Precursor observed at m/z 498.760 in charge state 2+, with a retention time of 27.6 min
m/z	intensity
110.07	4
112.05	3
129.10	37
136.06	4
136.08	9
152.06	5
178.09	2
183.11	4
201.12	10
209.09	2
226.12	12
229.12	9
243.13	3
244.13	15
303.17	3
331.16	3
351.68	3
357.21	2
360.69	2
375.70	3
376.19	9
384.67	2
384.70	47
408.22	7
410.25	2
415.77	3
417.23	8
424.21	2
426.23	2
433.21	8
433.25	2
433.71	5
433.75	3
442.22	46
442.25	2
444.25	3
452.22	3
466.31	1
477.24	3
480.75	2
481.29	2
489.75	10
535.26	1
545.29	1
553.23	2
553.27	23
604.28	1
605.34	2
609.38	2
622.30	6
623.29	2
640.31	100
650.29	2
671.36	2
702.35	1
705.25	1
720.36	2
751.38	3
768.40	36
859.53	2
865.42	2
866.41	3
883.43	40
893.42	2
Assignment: IDKSTNRY - near certain
Modified residues: none
Formula: C42H69N13O15
Calculated mass: 995.5036 Da
Matched intensity: 75%
Backbone bonds with an ion: 6 of 7
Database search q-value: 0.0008
Protein's organism: Homo sapiens
Order taken from the database: N6-R7
Interpreted peaks:
136.08: imm(Y)
201.12: a2
229.12: b2
244.13: internal-DK
331.16: internal-DKS
357.21: b3
375.70: y6-H2O 2+
376.19: y6-NH3 2+
384.70: y6 2+
408.22: b7 2+
426.23: b4-H2O
433.21: y7-H2O 2+
433.71: y7-NH3 2+
442.22: y7 2+
444.25: b4
452.22: y3
489.75: precursor-H2O 2+
535.26: y4-H2O
545.29: b5
553.27: y4
622.30: y5-H2O
640.31: y5
751.38: y6-NH3
768.40: y6
865.42: y7-H2O
866.41: y7-NH3
883.43: y7

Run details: The specimen is from Homo sapiens. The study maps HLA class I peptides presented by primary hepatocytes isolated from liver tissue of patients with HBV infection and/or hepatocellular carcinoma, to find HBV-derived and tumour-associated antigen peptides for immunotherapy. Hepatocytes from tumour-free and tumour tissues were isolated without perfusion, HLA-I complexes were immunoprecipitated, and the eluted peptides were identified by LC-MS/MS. Conditions of this sample: extract: HLA-I bound peptides (immunoprecipitation). The peptides under study were measured in the absence of a protease digestion step. Measured on Orbitrap Fusion Lumos (HCD).